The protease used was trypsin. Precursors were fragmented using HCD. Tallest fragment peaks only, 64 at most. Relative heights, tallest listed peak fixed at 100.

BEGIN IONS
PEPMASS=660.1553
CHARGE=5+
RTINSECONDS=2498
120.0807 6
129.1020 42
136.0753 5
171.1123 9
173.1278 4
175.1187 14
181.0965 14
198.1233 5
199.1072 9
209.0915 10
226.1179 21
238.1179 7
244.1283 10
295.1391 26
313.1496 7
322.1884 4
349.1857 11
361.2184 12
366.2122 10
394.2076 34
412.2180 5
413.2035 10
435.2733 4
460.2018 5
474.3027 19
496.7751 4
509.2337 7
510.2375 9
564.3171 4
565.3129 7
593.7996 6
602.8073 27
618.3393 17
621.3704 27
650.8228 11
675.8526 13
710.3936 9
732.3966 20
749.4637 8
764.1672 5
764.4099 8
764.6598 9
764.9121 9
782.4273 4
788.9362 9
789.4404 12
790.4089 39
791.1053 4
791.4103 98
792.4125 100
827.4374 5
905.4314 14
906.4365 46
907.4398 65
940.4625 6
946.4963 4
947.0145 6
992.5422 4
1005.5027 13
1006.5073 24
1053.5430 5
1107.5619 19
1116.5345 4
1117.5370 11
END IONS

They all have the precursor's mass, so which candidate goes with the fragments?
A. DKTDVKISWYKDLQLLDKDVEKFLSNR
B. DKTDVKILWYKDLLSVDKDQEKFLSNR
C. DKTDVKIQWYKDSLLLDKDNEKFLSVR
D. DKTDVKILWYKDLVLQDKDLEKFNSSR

The peptide is DKTDVKIQWYKDSLLLDKDNEKFLSVR (C).

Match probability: 0.99
Fragment annotation: 621.3704 (y5) | 226.1179 (b2-H2O) | 732.3966 (y12++) | 474.3027 (y4) | 618.3393 (y10++) | 175.1187 (y1) | 675.8526 (y11++) | 361.2184 (y3) | 789.4404 (y13++ iso1) | 244.1283 (b2) | 788.9362 (y13++) | 749.4637 (y6) | 120.0807 (immonium F) | 460.2018 (b4) | 136.0753 (immonium Y) | 496.7751 (y8++) | 992.5422 (y8)